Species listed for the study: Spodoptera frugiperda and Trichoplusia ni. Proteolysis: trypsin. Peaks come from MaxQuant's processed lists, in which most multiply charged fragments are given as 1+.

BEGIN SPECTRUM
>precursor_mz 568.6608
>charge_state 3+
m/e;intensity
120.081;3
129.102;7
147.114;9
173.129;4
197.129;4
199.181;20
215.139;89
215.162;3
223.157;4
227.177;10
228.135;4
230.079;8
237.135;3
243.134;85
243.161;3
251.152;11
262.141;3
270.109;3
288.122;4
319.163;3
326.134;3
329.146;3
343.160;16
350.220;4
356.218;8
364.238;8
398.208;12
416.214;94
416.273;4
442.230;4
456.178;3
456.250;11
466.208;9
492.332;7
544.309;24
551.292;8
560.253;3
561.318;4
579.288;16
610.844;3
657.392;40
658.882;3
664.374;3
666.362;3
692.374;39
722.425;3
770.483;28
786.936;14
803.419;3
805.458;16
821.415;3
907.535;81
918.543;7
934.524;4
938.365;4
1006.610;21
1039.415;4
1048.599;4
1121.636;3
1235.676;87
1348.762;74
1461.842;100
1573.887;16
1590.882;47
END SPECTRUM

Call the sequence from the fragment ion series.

The precursor ion at m/z 568.6608 carries charge 3+, so its neutral mass is 1702.961 Da.

y ions read from the C-terminal end; the starting point is water plus a proton (19.018):
y1 147.114: +128.096 = K
y2 262.141: +115.027 = D
y3 319.163: +57.022 = G
y4 416.214: +97.051 = P
y5 544.309: +128.095 = K
y6 657.392: +113.083 = L/I
y7 770.483: +113.091 = L/I
y8 907.535: +137.052 = H
y9 1006.610: +99.075 = V
y10 1121.636: +115.026 = D
y11 1235.676: +114.040 = N
y12 1348.762: +113.086 = L/I
y13 1461.842: +113.080 = L/I
y14 1590.882: +129.040 = E
Delta mass, final y ion to intact peptide (MH+): 113.09 = L/I

b ions read from the N-terminal end; the starting point is a proton (1.007):
b2 243.134: +242.127 = a gap that fits E + L/I, or K + N (order open)
b3 356.218: +113.084 = L/I

So the match is IEIINDVHILKPGDK, and its mass works out to 1702.962 Da. The masses do not tell L from I, so that choice is not read from the ladders.

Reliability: near certain
Annotated peaks:
147.114 → y1 +K
262.141 → y2 +D
319.163 → y3 +G
416.214 → y4 +P
544.309 → y5 +K
657.392 → y6 +L
770.483 → y7 +I
907.535 → y8 +H
1006.610 → y9 +V
1121.636 → y10 +D
561.318 → y10++
1235.676 → y11 +N
1348.762 → y12 +I
1461.842 → y13 +I
1590.882 → y14 +E
243.134 → b2 +IE
356.218 → b3 +I
129.102 → y1-H2O
398.208 → y4-H2O
666.362 → y12-NH3++
722.425 → y13-H2O++
786.936 → y14-H2O++
215.139 → a2
199.181 → int II-CO
223.157 → int HI-CO
227.177 → int II
228.135 → int IN
230.079 → int ND
237.135 → int VH
251.152 → int HI
270.109 → int PGD
329.146 → int NDV
343.160 → int IND
350.220 → int VHI
442.230 → int INDV
466.208 → int NDVH
492.332 → int HILK